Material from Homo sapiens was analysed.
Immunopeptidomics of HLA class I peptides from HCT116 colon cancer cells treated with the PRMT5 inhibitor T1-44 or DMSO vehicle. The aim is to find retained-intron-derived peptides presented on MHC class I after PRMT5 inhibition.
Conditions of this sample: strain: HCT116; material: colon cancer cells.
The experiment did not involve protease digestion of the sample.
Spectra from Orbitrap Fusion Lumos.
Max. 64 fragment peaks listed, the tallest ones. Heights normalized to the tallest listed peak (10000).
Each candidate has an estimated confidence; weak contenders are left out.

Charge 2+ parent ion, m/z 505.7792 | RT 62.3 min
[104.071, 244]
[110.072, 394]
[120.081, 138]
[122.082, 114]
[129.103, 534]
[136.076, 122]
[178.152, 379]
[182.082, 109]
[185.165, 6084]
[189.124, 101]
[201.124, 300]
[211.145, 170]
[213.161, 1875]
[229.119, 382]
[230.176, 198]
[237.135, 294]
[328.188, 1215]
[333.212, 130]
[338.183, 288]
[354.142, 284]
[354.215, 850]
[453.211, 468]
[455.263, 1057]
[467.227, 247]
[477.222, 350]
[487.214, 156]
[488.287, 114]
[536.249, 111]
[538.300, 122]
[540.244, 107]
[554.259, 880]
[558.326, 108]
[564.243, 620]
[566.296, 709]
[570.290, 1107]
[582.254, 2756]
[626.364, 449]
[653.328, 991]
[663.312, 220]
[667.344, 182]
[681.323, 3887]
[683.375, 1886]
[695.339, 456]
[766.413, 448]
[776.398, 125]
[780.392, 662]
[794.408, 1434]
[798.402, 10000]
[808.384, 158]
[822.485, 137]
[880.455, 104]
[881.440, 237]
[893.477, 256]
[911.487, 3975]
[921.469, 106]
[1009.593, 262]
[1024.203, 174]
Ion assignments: 354.215: y3 +HVV, 455.263: y4 +T, 570.290: y5 +D, 683.375: y6 +L, 798.402: y7 +D, 911.487: y8 +L, 213.161: b2 +VL, 328.188: b3 +D, 794.408: b7, 893.477: b8 +V, 780.392: y7-H2O, 776.398: b7-H2O, 185.165: a2, 766.413: a7, 201.124: internal LD-CO, 229.119: internal LD, 237.135: internal HV, 338.183: internal THV, 354.142: internal DTH, 453.211: internal DTHV, 467.227: internal LDTH, 110.072: imm H
Possible identities:
* VLDLDTHVV 99%
Chemical formula: C45H75N11O15
Precursor mass error: -0.6 ppm
Backbone bonds with an ion: 8 of 8
Source protein: Immediate early response gene 5-like protein (IER5L, Q5T953)
Position in protein: 256-264
Protein's organism: Homo sapiens
Observed mass: 1009.544 Da